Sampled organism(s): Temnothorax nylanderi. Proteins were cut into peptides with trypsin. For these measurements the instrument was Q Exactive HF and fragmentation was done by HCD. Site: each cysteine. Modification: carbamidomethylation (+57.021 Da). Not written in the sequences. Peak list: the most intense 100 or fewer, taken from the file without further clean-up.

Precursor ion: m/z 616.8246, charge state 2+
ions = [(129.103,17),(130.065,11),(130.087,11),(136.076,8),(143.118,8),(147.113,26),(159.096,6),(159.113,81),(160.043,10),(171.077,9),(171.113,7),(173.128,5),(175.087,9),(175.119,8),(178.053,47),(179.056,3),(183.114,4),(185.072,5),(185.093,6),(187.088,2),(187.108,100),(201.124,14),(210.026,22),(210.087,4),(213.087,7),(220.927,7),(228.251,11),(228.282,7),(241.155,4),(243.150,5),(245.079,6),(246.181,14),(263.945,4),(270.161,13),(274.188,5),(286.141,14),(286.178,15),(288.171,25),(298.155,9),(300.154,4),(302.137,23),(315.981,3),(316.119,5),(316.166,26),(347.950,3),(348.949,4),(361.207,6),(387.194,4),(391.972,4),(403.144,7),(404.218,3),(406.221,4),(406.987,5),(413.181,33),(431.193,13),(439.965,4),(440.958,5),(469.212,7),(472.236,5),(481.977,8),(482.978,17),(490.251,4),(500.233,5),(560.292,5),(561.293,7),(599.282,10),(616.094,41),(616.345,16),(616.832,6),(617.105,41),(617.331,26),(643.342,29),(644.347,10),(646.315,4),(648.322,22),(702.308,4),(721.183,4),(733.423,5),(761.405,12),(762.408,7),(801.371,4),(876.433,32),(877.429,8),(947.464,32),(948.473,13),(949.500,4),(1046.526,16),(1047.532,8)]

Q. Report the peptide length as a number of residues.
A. It contains 12 residues.

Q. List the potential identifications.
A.
* SVVADISAEDVK (prob. 99%)

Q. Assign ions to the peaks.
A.
129.103 y1-H2O
130.087 y1-NH3
143.118 int. VA-CO
147.113 y1
159.113 a2
171.113 int. VA
173.128 int. IS-CO
183.114 int. IS-H2O
187.108 b2
201.124 int. IS
245.079 int. ED
246.181 y2
286.141 int. VAD
286.178 b3
300.154 int. ADI
361.207 y3
403.144 int. SAED
472.236 b5
490.251 y4
561.293 y5
648.322 y6
761.405 y7
762.408 y7 isotope
876.433 y8
877.429 y8 isotope
947.464 y9
948.473 y9 isotope
1046.526 y10
1047.532 y10 isotope

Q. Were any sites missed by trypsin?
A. The peptide contains none.

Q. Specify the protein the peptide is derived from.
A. FGGY carbohydrate kinase domain-containing protein (LOC112452659, A0A6J1PH94, Temnothorax curvispinosus), residues 79 to 90; the same sequence is also encoded elsewhere (other genes: 2).

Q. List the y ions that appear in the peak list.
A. y1, y2, y3, y4, y5, y6, y7, y8, y9 and y10.

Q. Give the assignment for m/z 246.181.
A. m/z 246.181: y2, the last 2 residues (VK), charge 1+.